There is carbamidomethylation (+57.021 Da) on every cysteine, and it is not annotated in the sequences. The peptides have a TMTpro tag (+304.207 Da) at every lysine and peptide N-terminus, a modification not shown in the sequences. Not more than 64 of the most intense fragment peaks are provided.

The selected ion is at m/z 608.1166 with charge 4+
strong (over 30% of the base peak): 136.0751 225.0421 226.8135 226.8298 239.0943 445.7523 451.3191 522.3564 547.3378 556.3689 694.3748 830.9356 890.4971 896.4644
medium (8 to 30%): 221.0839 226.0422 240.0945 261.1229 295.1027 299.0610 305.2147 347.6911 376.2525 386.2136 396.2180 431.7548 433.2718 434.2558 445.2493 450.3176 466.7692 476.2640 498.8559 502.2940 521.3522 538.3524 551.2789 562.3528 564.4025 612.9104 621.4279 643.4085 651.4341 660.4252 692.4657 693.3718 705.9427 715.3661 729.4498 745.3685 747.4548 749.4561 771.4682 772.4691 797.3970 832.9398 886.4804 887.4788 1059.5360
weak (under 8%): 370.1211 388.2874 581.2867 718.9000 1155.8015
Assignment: ELLSNASDAIDKLK
ID confidence: 99%
Other contenders: none found
Modifications: only the fixed ones
Chemical formula: C89[13C]21H188N20[15N]6O33
Theoretical neutral mass: 2428.4359 Da
Intensity explained: 22%
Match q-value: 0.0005
Taxon: Bdellovibrio bacteriovorus
Measured neutral mass: 2428.437 Da
Order not fixed by the main ion series: N5-A6, D8-A9
Assignments:
451.3191	y1
564.4025	y2
498.8559	y3 2+
556.3689	y4 2+
612.9104	y5 2+
705.9427	y7 2+
749.4561	y8 2+
434.2558	b1
547.3378	b2
660.4252	b3
747.4548	b4
729.4498	b4-H2O
305.2147	intact tag
Probable second peptide in the scan: EM(+15.99)LPVLEAVAK, charge 3, m/z 608.70; its peaks: y2 522.3564, b2 581.2867, y3 621.4279, y4 692.4657, b3 694.3748, b5 890.4971

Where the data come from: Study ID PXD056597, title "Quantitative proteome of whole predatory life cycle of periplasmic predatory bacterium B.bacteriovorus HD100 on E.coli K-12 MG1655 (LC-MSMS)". The specimen is from Bdellovibrio bacteriovorus HD100. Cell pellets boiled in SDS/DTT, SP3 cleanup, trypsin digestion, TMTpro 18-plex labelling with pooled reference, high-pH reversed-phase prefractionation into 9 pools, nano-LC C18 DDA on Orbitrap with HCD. Experimental condition: strain: HD100 and K-12 MG1655; material: cell pellet; genotype: wild type; medium: Ca/HEPES buffer. Protein digestion was performed with trypsin. Acquired on Orbitrap Fusion Lumos.